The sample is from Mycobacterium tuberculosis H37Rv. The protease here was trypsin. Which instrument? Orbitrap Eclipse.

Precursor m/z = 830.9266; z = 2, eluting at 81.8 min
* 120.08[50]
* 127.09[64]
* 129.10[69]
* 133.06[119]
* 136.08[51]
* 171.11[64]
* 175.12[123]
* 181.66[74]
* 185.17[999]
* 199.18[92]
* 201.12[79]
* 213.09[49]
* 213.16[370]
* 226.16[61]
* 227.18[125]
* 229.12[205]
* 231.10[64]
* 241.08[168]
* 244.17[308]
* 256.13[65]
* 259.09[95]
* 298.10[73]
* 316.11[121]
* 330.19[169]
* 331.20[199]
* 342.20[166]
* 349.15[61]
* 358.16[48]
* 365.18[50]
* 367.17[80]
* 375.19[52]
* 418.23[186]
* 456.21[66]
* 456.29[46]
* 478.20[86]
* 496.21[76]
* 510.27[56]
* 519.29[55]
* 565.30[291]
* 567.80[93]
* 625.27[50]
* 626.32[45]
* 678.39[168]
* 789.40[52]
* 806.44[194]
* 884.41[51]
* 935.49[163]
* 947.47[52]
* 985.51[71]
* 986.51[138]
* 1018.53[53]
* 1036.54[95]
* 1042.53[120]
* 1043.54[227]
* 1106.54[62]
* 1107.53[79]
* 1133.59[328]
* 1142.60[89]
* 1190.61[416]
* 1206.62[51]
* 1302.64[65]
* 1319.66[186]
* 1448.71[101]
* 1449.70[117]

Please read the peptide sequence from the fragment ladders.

The precursor sits at m/z 830.9266 with charge 2+, so the neutral mass is 1659.839 Da.

The y ions, taken from the C-terminus, build up from water plus a proton (19.018):
y2 244.17: +225.15 = a gap (could be K + P, in either order)
y3 331.20: +87.03 = S
y4 418.23: +87.03 = S
y5 565.30: +147.07 = F
y6 678.39: +113.09 = L/I
y7 806.44: +128.05 = Q
y8 935.49: +129.05 = E
y9 1036.54: +101.05 = T
y10 1133.59: +97.05 = P
y11 1190.61: +57.02 = G
y12 1319.66: +129.05 = E
y13 1448.71: +129.05 = E
From the last y ion up to MH+: 212.14 = a gap (could be L/I + V, in either order)

b ions: N-terminus first, starting mass one proton (1.007):
b2 213.16: +212.15 = a gap (could be L/I + V, in either order)
b3 342.20: +129.04 = E

Putting the steps together: [212.15]EEGPTEQLFSS[225.15]. This is not a full sequence. L is written for L/I.

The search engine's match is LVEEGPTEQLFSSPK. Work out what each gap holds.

212.15 = LV (calculated 212.152)
225.15 = PK (calculated 225.148)
Whole peptide: calculated 1659.836 Da, measured 1659.839.

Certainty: very high, 99%
Matched peaks: a2 at 185.17, y11 at 1190.61, b2 at 213.16, y10 at 1133.59, y2 at 244.17, y5 at 565.30, internal VE at 229.12, y3 at 331.20, y7 at 806.44, y4 at 418.23, y12 at 1319.66, internal EE-H2O at 241.08, y6 at 678.39, b3 at 342.20, y8 at 935.49, internal EEG at 316.11, y13 iso1 at 1449.70, y13 at 1448.71, y9 at 1036.54, internal EE at 259.09, internal VE-CO at 201.12, internal EEG-H2O at 298.10, y1-H2O at 129.10, internal PTEQ at 456.21, internal GPT at 256.13, y12-NH3 at 1302.64, y2-H2O at 226.16, b5-H2O at 510.27, y9-H2O at 1018.53, immonium F at 120.08, internal VEE at 358.16